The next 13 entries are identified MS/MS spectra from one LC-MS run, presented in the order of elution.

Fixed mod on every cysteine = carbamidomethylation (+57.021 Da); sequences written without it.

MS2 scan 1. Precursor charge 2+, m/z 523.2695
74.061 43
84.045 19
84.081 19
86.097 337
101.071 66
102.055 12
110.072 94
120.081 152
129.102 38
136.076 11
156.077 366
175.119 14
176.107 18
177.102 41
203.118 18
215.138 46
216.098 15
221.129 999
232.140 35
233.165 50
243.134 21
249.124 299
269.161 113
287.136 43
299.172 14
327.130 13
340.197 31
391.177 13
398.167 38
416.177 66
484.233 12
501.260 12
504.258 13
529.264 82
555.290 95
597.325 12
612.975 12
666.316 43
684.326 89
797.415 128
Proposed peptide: TFIETNALH 99%
Backbone bonds with an ion: 6 of 8; Order not shown by the fragments: T1-F2, T5-N6
Fragment matches: 156.077 y1 +H; 269.161 y2 +L; 340.197 y3 +A; 555.290 y5 +TN; 684.326 y6 +E; 797.415 y7 +I; 249.124 b2 +TF; 666.316 y6-H2O; 74.061 a1; 221.129 a2; 215.138 int(IE-CO); 216.098 int(TN); 243.134 int(IE); 287.136 int(TNA); 299.172 int(NAL); 416.177 int(ETNA); 84.045 immonium E-H2O; 86.097 immonium L/I; 102.055 immonium E; 110.072 immonium H; 120.081 immonium F

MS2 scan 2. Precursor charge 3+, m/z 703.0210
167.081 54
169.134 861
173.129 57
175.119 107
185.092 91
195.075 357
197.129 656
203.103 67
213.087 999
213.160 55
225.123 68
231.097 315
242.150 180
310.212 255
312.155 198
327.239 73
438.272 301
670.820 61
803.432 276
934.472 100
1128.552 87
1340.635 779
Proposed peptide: ETVPVLQPDGHMVATEVER 90%
Backbone bonds with an ion: 6 of 18; Order not shown by the fragments: E1-T2, V3-Q7, P8-D9, G10-H11, V13-E18
Fragment matches: 175.119 y1 +R; 803.432 y7; 934.472 y8 +M; 1128.552 y10 +GH; 1340.635 y12 +PD; 670.820 y12 2+; 231.097 b2 +ET; 213.087 b2-H2O; 312.155 b3-H2O; 203.103 a2; 169.134 int(VP-CO); 197.129 int(VP); 213.160 int(VL); 242.150 int(LQ); 310.212 int(PVL); 438.272 int(PVLQ)

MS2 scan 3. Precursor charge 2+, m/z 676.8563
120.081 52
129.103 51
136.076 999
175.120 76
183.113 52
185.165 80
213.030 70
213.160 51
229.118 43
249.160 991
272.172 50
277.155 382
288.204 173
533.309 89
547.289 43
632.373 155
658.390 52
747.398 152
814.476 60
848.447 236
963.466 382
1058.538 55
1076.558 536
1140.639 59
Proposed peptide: YLLDTDVTTVGR 99%
Backbone bonds with an ion: 7 of 11; Order not shown by the fragments: Y1-L2, T8-G11
Fragment matches: 175.120 y1 +R; 533.309 y5; 632.373 y6 +V; 747.398 y7 +D; 848.447 y8 +T; 963.466 y9 +D; 1076.558 y10 +L; 277.155 b2 +YL; 1058.538 y10-H2O; 249.160 a2; 229.118 int(LD); 136.076 immonium Y

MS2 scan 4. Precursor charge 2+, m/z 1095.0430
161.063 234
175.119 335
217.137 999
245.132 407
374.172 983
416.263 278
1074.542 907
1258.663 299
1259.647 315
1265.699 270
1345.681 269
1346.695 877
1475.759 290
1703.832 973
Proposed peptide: MIEINNESAIDVDETVLQR 90%
Backbone bonds with an ion: 7 of 18; Order not shown by the fragments: M1-I2, I4-E7, A9-I10, D11-V16, L17-Q18
Fragment matches: 175.119 y1 +R; 416.263 y3 +LQ; 1074.542 y9; 1258.663 y11 +AI; 1345.681 y12 +S; 245.132 b2 +MI; 374.172 b3 +E; 217.137 a2

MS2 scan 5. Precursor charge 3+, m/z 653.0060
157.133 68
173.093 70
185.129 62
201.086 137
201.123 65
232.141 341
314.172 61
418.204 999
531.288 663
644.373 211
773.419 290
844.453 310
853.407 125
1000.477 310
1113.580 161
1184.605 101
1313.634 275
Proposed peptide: VEESHTGLFLAEILGEGR 90%
Backbone bonds with an ion: 8 of 17; Order not shown by the fragments: V1-L8, G15-E16, G17-R18
Fragment matches: 232.141 y2 +GR; 418.204 y4 +GE; 531.288 y5 +L; 644.373 y6 +I; 773.419 y7 +E; 844.453 y8 +A; 853.407 b8; 1000.477 b9 +F; 1184.605 b11 +LA; 1313.634 b12 +E; 314.172 y6-NH3 2+; 201.123 a2; 157.133 int(LA-CO); 173.093 int(AE-CO); 185.129 int(LA); 201.086 int(AE)

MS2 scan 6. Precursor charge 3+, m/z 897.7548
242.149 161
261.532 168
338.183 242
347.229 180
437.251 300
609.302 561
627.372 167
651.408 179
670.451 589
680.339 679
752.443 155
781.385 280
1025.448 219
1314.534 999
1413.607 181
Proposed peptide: GAISYVMGEGVTLVSSDDETAGDVYR 90%
Backbone bonds with an ion: 9 of 25; Order not shown by the fragments: G1-I3, S4-L13, S15-D17, D18-E19, G22-D23, Y25-R26
Fragment matches: 338.183 y2 +YR; 437.251 y3 +V; 609.302 y5 +GD; 680.339 y6 +A; 781.385 y7 +T; 1025.448 y9 +DE; 1314.534 y12 +SSD; 1413.607 y13 +V; 242.149 b3 +GAI

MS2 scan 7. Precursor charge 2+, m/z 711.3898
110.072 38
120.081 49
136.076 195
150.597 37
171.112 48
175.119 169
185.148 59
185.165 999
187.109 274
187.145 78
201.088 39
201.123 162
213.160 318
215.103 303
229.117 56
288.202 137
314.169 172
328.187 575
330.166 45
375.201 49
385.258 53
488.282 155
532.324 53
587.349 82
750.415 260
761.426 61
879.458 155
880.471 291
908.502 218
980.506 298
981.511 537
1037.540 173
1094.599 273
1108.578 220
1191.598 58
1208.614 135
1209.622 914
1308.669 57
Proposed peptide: LVDLTEYVAERL as its M+1 isotope 90%
Backbone bonds with an ion: 8 of 11; Order not shown by the fragments: L1-V2, A9-E10, R11-L12
Fragment matches: 288.202 y2 +RL; 488.282 y4 +AE; 587.349 y5 +V; 750.415 y6 +Y; 879.458 y7 +E; 980.506 y8 +T; 1208.614 y10 +DL; 213.160 b2 +LV; 328.187 b3 +D; 1191.598 y10-NH3; 185.165 a2; 171.112 int(VA); 187.109 int(VD-CO); 201.088 int(AE); 201.123 int(DL-CO); 215.103 int(VD); 229.117 int(DL); 330.166 int(DLT); 136.076 immonium Y; 981.511 y8 isotope; 1209.622 y10 isotope

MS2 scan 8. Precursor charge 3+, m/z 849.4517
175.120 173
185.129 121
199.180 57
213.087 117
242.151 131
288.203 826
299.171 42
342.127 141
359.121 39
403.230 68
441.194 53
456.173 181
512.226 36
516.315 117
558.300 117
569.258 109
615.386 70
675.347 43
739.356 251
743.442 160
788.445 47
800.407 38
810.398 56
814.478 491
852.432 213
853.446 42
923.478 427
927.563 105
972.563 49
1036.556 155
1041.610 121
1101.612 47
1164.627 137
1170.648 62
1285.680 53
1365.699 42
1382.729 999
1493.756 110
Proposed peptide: GM[Oxidation]HVANLLALQPDENIAQVLDIR 99%
Backbone bonds with an ion: 19 of 22; Order not shown by the fragments: G1-H3, N6-L7
Fragment matches: 175.120 y1 +R; 288.203 y2 +I; 403.230 y3 +D; 516.315 y4 +L; 615.386 y5 +V; 743.442 y6 +Q; 814.478 y7 +A; 927.563 y8 +I; 1041.610 y9 +N; 1170.648 y10 +E; 1285.680 y11 +D; 1382.729 y12 +P; 342.127 b3 +GM[Oxidation]H; 441.194 b4 +V; 512.226 b5 +A; 739.356 b7 +NL; 852.432 b8 +L; 923.478 b9 +A; 1036.556 b10 +L; 1164.627 b11 +Q; 810.398 b15 2+; 1365.699 y12-NH3; 1493.756 y13-NH3; 788.445 b8-CH4SO; 972.563 b10-CH4SO; 185.129 int(LA); 213.087 int(PD); 242.151 int(LQ); 299.171 int(ANL); 359.121 int(DEN); 456.173 int(PDEN); 569.258 int(PDENI)

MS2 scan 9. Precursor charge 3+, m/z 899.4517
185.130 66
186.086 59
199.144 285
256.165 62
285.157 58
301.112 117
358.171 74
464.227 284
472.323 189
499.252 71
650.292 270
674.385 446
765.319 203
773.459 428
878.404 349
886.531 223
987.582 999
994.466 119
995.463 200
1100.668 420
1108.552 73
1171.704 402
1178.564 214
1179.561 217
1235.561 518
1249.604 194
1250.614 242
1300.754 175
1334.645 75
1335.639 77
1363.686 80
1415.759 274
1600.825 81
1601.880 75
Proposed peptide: ADGIAGHSVGEIAALVGSNVIDADTGMR 90%
Backbone bonds with an ion: 9 of 27; Order not shown by the fragments: A1-E11, I12-A13, G17-V20, A23-D24, T25-R28
Fragment matches: 464.227 y4; 650.292 y6 +AD; 765.319 y7 +D; 878.404 y8 +I; 1235.561 y12; 1334.645 y13 +V; 994.466 b11; 1178.564 b13 +IA; 1249.604 b14 +A; 1108.552 b24-NH3 2+; 256.165 int(IAA); 358.171 int(VGSN); 1179.561 b13 isotope; 1250.614 b14 isotope; 1335.639 y13 isotope

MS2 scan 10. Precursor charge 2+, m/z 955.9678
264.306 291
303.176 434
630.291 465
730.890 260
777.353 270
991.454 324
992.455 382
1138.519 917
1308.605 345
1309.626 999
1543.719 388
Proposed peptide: LGPTSFGIFDVFPDDAGR 90%
Backbone bonds with an ion: 6 of 17; Order not shown by the fragments: L1-F6, G7-I8, D10-V11, P13-D15, A16-R18
Fragment matches: 303.176 y3 +AGR; 630.291 y6 +PDD; 777.353 y7 +F; 991.454 y9 +DV; 1138.519 y10 +F; 1308.605 y12 +GI; 992.455 y9 isotope

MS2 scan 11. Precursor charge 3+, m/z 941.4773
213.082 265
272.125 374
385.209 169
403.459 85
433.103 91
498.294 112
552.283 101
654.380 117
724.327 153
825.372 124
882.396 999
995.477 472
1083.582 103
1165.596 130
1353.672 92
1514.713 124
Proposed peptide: AAELLGVSAGDVLICSTGLIGTGDETFR 90%
Backbone bonds with an ion: 12 of 27; Order not shown by the fragments: A1-E3, G6-V7, S8-V12, L13-C15, S16-T17, G18-L19, G23-D24, E25-R28
Fragment matches: 552.283 y4; 724.327 y6 +GD; 825.372 y7 +T; 882.396 y8 +G; 995.477 y9 +I; 1165.596 y11 +GL; 1353.672 y13 +ST; 272.125 b3 +AAE; 385.209 b4 +L; 498.294 b5 +L; 654.380 b7 +GV; 1083.582 b12

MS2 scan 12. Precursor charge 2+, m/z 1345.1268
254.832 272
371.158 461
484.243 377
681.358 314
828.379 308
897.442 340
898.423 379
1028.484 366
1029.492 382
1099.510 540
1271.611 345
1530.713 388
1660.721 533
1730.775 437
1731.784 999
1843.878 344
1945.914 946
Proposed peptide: EGTTIDGATLAECVTAAMTDTAGFSAK 90%
Backbone bonds with an ion: 6 of 26; Order not shown by the fragments: E1-T9, L10-E12, C13-V14, T15-A17, T19-D20, T21-K27
Fragment matches: 681.358 y7; 897.442 y9 +TD; 1028.484 y10 +M; 1271.611 y13 +TAA; 1530.713 y15 +CV; 1843.878 y18 +LAE; 371.158 b4-H2O; 484.243 b5-H2O; 828.379 b9-H2O; 1029.492 y10 isotope

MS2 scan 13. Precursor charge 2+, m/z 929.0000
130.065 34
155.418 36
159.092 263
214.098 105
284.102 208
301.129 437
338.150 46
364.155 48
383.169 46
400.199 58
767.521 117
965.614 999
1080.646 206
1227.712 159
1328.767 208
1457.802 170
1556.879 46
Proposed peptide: WNVETFDPTPVLGLLR 90%
Backbone bonds with an ion: 7 of 15; Order not shown by the fragments: W1-N2, P8-T9, P10-R16
Fragment matches: 767.521 y7; 965.614 y9 +PT; 1080.646 y10 +D; 1227.712 y11 +F; 1328.767 y12 +T; 1457.802 y13 +E; 1556.879 y14 +V; 301.129 b2 +WN; 400.199 b3 +V; 284.102 b2-NH3; 383.169 b3-NH3; 159.092 immonium W

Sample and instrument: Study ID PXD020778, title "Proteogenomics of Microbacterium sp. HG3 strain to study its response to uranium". The sample was sourced from Microbacterium sp. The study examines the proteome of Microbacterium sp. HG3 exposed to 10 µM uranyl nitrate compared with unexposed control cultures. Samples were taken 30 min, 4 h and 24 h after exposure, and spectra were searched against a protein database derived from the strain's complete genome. Sample conditions: strain: HG3. The digesting enzyme was trypsin. Acquisition was done on Q Exactive HF.